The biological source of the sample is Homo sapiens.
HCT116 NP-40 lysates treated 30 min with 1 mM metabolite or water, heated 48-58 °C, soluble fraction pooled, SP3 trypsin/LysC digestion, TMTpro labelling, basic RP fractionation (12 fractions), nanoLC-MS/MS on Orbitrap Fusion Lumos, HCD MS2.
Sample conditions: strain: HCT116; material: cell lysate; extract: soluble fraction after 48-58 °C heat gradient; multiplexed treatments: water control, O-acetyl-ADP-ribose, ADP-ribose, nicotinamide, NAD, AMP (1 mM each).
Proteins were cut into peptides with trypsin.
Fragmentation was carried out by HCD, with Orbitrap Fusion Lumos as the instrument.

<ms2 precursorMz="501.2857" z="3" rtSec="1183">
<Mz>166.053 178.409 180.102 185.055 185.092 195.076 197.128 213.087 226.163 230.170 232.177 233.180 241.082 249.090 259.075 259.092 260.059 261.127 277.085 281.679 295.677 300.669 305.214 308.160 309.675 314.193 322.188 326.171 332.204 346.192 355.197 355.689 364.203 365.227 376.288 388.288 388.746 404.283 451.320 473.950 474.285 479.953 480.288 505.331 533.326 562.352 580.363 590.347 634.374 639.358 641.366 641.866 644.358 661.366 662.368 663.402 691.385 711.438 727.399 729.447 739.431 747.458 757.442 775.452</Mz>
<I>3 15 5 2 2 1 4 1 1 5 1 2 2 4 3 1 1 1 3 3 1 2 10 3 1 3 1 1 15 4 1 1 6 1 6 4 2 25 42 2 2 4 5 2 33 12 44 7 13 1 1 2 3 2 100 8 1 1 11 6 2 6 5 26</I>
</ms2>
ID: (tmtpro)-VEEIM(ox)EK(tmtpro)
Match probability: 0.99
Modifications: a TMTpro tag on the N-terminus, oxidation on M5 and a TMTpro tag on K7; Formula: C53[13C]14H114N10[15N]4O21S; Monoisotopic mass: 1500.8355 Da; Bond coverage: 6 of 6; Protein: Protein phosphatase 1B (PPM1B, O75688); Organism: Homo sapiens; Precursor neutral mass: 1500.835 Da; Stretches of unproven order: none
Peak identities:
451.320	y1+
226.163	y1++
580.363	y2+
727.399	y3+
364.203	y3++
404.283	b1+
533.326	b2+
662.368	b3+
775.452	b4+
562.352	y2-H2O+
281.679	y2-H2O++
663.402	y3-CH4SO+
332.204	y3-CH4SO++
355.197	y3-H2O++
355.689	y3-NH3++
644.358	b3-H2O+
757.442	b4-H2O+
376.288	a1+
505.331	a2+
634.374	a3+
747.458	a4+
479.953	prec-CH4SO+++
241.082	int(EE-H2O)
249.090	int(M(ox)E-CO)
259.075	int(M(ox)E-H2O)
259.092	int(EE)
261.127	int(IM(ox))
277.085	int(M(ox)E)
305.214	tag ion
480.288	prec-CH4SO+++ iso1